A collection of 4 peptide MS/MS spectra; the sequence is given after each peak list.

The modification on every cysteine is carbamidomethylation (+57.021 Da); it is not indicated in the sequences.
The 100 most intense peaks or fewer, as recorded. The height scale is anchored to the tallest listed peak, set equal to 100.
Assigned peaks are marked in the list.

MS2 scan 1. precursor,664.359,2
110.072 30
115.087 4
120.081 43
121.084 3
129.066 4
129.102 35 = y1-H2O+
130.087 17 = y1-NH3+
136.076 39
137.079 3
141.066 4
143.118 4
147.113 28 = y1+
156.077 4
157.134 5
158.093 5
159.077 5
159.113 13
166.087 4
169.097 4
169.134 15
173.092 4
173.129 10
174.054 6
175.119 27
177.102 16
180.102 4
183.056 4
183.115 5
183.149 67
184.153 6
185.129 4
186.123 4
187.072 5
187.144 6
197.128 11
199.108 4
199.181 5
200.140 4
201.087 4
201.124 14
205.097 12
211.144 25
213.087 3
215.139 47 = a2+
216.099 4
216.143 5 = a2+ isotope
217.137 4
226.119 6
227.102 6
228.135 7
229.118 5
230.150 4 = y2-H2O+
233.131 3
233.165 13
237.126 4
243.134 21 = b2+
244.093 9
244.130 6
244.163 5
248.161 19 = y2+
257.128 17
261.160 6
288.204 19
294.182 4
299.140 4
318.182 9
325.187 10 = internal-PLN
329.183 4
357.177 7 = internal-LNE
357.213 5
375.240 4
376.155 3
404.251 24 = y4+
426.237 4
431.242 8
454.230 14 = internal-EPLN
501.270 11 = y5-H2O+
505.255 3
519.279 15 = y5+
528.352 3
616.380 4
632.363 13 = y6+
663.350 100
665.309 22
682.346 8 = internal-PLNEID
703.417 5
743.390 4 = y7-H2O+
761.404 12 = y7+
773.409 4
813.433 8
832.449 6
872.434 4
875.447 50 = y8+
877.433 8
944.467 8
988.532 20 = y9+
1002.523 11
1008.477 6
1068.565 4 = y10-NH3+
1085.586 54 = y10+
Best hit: LEPLNEIDGVTK [confident, 99%]
Modified residues: none; Calculated mass: 1326.7031 Da; Backbone bonds with an ion: 9 of 11; Order not fixed by the main ion series: L1-E2, G9-V10

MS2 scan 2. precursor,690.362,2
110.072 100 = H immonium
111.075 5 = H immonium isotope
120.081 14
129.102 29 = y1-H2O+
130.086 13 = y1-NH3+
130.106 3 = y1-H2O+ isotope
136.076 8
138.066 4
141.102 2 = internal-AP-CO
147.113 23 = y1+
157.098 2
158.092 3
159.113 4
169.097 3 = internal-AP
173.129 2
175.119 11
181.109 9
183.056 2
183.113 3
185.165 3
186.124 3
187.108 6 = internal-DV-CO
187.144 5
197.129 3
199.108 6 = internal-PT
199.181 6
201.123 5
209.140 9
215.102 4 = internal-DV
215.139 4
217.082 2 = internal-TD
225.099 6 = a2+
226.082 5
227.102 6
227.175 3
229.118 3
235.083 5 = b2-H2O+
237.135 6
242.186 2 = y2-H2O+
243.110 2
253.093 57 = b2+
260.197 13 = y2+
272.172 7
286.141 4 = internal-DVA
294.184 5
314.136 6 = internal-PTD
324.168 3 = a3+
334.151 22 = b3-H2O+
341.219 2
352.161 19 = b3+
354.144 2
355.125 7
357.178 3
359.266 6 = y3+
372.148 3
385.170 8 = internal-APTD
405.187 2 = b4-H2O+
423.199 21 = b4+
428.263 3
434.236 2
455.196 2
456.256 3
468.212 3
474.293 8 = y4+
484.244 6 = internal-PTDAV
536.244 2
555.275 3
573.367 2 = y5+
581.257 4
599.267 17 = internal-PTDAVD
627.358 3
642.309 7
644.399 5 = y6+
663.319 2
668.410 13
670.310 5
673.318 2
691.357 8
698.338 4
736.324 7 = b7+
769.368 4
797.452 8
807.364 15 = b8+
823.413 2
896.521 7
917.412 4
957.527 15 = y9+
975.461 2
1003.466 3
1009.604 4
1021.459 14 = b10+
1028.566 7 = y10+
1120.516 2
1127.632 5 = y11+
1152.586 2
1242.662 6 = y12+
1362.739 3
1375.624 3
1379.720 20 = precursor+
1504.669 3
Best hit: HDVAPTDAVDVLK [confident, 99%]
Modified residues: none; Calculated mass: 1378.7092 Da; Backbone bonds with an ion: 10 of 12; Order not fixed by the main ion series: P5-D7

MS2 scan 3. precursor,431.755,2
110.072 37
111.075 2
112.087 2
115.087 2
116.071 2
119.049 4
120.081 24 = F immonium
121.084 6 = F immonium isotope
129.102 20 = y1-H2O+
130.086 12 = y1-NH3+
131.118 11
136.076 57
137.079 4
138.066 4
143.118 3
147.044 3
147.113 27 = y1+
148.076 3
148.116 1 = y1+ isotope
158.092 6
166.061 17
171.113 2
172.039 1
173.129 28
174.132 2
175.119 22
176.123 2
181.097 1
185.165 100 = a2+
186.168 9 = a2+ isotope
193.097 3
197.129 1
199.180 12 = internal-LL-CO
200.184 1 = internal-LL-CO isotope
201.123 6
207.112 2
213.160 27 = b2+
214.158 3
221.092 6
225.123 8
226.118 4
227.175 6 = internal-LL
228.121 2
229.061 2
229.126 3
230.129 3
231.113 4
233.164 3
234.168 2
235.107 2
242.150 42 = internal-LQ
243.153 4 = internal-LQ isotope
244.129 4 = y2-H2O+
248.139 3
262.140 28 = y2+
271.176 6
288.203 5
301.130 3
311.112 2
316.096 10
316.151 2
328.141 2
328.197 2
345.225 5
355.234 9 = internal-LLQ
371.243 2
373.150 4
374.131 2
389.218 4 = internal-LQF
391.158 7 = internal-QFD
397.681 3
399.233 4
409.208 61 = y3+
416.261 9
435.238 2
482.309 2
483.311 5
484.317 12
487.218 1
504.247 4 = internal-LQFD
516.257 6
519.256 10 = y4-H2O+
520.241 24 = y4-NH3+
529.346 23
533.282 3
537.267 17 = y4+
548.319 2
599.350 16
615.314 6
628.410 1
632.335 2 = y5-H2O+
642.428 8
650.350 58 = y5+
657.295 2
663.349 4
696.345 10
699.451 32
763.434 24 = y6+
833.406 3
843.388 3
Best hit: VLLQFDK [confident, 99%]
Modified residues: none; Calculated mass: 861.4960 Da; Backbone bonds with an ion: 6 of 6; Order not fixed by the main ion series: none

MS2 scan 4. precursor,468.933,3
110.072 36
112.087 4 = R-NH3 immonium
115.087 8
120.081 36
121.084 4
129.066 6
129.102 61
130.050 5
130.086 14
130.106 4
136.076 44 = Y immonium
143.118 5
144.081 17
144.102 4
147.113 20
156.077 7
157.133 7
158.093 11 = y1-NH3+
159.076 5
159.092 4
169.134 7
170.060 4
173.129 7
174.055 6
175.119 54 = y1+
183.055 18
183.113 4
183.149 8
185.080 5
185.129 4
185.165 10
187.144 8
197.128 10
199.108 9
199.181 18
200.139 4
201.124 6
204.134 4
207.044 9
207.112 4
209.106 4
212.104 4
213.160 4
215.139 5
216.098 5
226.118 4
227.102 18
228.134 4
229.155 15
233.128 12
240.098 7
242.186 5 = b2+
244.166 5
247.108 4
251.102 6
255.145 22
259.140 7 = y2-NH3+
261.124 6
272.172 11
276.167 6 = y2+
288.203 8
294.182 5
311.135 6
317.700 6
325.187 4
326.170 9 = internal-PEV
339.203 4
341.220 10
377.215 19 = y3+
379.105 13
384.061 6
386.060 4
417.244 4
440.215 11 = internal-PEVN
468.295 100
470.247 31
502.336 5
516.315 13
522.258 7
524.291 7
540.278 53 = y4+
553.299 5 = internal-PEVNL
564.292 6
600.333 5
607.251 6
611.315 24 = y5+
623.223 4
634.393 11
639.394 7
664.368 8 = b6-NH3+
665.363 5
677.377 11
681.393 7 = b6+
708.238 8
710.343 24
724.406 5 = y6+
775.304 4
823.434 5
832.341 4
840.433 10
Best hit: LKPEVNLAYTTR [confident, 99%]
Modified residues: none; Calculated mass: 1403.7773 Da; Backbone bonds with an ion: 7 of 11; Order not fixed by the main ion series: L1-K2, P3-N6

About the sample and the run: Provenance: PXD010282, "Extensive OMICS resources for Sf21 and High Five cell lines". Species listed for the study: Spodoptera frugiperda and Trichoplusia ni. The sample was digested using trypsin. The software merged each recognised isotope cluster into one peak at charge 1.